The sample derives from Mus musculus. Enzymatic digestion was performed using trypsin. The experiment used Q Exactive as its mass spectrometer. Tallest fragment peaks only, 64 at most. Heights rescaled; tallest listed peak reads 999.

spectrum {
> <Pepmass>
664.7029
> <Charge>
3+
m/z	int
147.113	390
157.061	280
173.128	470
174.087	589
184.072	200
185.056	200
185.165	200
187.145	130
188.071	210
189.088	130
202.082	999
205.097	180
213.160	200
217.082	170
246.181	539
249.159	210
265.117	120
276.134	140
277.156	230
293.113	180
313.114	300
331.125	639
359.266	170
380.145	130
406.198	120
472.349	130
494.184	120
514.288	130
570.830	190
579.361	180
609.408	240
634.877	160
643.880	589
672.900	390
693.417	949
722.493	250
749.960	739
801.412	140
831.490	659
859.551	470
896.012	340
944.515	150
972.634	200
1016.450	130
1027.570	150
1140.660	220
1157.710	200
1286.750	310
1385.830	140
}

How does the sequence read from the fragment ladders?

Precursor m/z = 664.7029, charge = 3+, neutral mass = 1991.087 Da.

y-ion ladder, read starting at the C-terminus, from H2O plus a proton (19.018):
y1 147.113: +128.095 = K
y2 246.181: +99.068 = V
y3 359.266: +113.085 = L/I
y4 472.349: +113.083 = L/I
y5 609.408: +137.059 = H
y6 722.493: +113.085 = L/I
y7 859.551: +137.058 = H
y8 972.634: +113.083 = L/I
y10 1157.710: +185.076 = perhaps A + N, or G + Q (order unknown)
y11 1286.750: +129.040 = E
y12 1385.830: +99.080 = V
Remainder from the last y ion to MH+: 606.26 = residues left unassigned

b ions: N-terminus first, starting mass one proton (1.007):
b2 202.082: +201.075 = perhaps N + S (order unknown)
b3 331.125: +129.043 = E
b4 494.184: +163.059 = Y

Given the precursor mass, the b ion at 494.184 and the y ion at 1385.830 break bonds that are 113.09 apart: L/I

What the steps support is <201.075>EYLVE<185.076>LHLHLLVK; they leave the rest open. L is written for L/I.

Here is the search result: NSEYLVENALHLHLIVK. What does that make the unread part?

201.075 = NS (calculated 201.075)
185.076 = NA (calculated 185.080)
Whole peptide: calculated 1991.084 Da, measured 1991.087.

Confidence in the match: 99%
Peak annotations: y(1) = 147.113; a(2) = 174.087; b(2)-H2O = 184.072; b(2)-NH3 = 185.056; LV-CO internal = 185.165; SE-CO internal = 189.088; b(2) = 202.082; LV internal = 213.160; SE internal = 217.082; y(2) = 246.181; YL-CO internal = 249.159; EY-CO internal = 265.117; YL internal = 277.156; EY internal = 293.113; b(3)-H2O = 313.114; b(3) = 331.125; y(3) = 359.266; SEY internal = 380.145; EYL internal = 406.198; y(4) = 472.349; b(4) = 494.184; y(10)++ = 579.361; y(5) = 609.408; y(11)-H2O++ = 634.877; y(11)++ = 643.880; y(12)++ = 693.417; y(6) = 722.493; y(13)++ = 749.960; y(14)++ = 831.490; y(7) = 859.551; y(15)++ = 896.012; y(8) = 972.634; y(10) = 1157.710; y(11) = 1286.750; y(12) = 1385.830